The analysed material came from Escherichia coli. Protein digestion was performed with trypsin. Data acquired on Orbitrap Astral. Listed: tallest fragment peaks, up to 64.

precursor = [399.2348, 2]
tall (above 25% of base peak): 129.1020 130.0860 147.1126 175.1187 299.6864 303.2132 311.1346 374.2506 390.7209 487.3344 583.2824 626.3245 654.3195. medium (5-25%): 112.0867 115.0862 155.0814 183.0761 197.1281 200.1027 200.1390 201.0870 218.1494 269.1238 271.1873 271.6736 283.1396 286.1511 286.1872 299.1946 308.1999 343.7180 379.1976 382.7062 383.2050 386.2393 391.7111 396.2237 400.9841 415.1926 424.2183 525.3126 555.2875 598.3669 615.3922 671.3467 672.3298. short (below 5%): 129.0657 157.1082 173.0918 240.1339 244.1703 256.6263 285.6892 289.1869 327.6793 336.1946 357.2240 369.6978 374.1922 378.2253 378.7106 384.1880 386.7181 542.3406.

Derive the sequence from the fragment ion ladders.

Converting the precursor at m/z 399.2348 (2+) to neutral mass gives 796.455 Da.

From a start of water plus a proton (19.018), the y ions read from the C-terminal end:
y1 147.1126: +128.0948 = K
y2 303.2132: +156.1006 = R
y3 374.2506: +71.0374 = A
y4 487.3344: +113.0838 = L/I
y5 598.3669: +111.0325 = E(-18.01)
From: last y ion; to: whole peptide (MH+); difference: 199.10 = a gap that could be A + Q

b series, read from the N-terminus, beginning at a proton (1.007):
b2 200.1027: +199.0954 = a gap that could be A + Q
b3 311.1346: +111.0319 = E(-18.01)
b4 424.2183: +113.0837 = L/I
Step from the final b ion to the whole peptide (MH+ - H2O): 355.23 = unidentified residues

Reading, N- to C-terminus: [gap 199.0954]E[Dehydrated]LARK (unresolved stretches are given as masses). L = Leu or Ile.

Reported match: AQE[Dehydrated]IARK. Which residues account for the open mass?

199.0954: AQ, 199.096 by calculation
The whole peptide comes to 796.456 Da, against 796.455 measured.

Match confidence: good
Fragment assignments: 112.0867: R-NH3 immonium | 129.1020: y1-H2O | 130.0860: y1-NH3 | 147.1126: y1 | 183.0761: b2-NH3 | 200.1027: b2 | 244.1703: y4^2 | 283.1396: a3 | 286.1872: y2-NH3 | 299.6864: y5^2 | 303.2132: y2 | 311.1346: b3 | 357.2240: y3-NH3 | 374.2506: y3 | 390.7209: prec-NH3^2 | 396.2237: a4 | 424.2183: b4 | 487.3344: y4 | 598.3669: y5